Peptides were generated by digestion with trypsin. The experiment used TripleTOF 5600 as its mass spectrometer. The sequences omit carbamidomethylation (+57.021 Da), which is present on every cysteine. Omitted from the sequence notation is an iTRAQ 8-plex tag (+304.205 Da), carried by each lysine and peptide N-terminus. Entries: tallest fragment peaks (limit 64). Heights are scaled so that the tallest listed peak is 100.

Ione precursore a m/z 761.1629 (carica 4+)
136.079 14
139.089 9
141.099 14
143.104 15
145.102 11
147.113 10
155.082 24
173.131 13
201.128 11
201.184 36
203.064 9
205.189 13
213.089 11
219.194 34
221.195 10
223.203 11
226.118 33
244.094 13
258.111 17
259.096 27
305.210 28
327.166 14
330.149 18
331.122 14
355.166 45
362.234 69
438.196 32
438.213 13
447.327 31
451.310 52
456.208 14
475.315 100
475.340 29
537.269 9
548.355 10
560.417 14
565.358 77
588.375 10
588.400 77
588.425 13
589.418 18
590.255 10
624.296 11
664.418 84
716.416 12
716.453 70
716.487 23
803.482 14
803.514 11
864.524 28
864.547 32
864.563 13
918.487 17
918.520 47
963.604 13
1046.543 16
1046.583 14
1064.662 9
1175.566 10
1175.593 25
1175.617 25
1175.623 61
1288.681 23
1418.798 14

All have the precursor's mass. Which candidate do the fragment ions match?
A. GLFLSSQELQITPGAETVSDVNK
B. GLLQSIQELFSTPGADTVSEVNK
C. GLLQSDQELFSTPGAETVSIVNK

Selected: C, GLLQSDQELFSTPGAETVSIVNK.

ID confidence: 0.99
Annotated peaks: 451.31 y(1); 565.36 y(2); 664.42 y(3); 864.55 y(5); 963.60 y(6); 1064.66 y(7); 1418.80 y(11); 362.23 b(1); 475.32 b(2); 588.40 b(3); 716.45 b(4); 803.48 b(5); 918.52 b(6); 1046.58 b(7); 1175.62 b(8); 1288.68 b(9); 447.33 a(2); 560.42 a(3); 155.08 internal-PG; 203.06 internal-SD; 226.12 internal-PGA; 327.17 internal-TPGA; 331.12 internal-QSD; 456.21 internal-PGAET; 305.21 tag ion